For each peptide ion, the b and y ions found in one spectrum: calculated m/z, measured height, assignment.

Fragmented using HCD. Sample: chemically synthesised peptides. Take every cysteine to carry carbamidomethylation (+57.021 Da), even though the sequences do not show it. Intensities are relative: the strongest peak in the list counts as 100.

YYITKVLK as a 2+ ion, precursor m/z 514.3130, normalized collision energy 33
147.113	35	y1
260.197	17	y2
327.134	42	b2
351.250	4	y6^2+
359.265	18	y3
432.781	15	y7^2+
487.360	13	y4
541.266	2	b4
588.408	55	y5
669.361	2	b5
701.492	100	y6
768.429	6	b6
864.555	34	y7
881.513	3	b7

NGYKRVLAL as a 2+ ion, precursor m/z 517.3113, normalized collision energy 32
132.102	48	y1
172.072	45	b2
203.139	51	y2
310.169	10	b5^2+
316.223	3	y3
335.135	26	b3
350.247	4	y6^2+
359.703	8	b6^2+
416.245	27	b7^2+
431.779	23	y7^2+
451.764	31	b8^2+
460.290	89	y8^2+
571.393	44	y5
619.331	13	b5
699.488	100	y6
718.399	14	b6
831.484	21	b7
862.551	36	y7
902.521	13	b8
919.572	28	y8

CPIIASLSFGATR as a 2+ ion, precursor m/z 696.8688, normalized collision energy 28
175.119	2	y1
258.091	14	b2
276.167	2	y2
347.204	1	y3
371.175	100	b3
404.225	5	y4
484.259	30	b4
551.294	7	y5
555.296	13	b5
568.327	2	y11^2+
616.854	9	y12^2+
638.326	24	y6
642.328	4	b6
751.410	13	y7
755.412	1	b7
838.442	45	y8
909.479	96	y9
1022.563	50	y10
1135.647	15	y11
1232.700	2	y12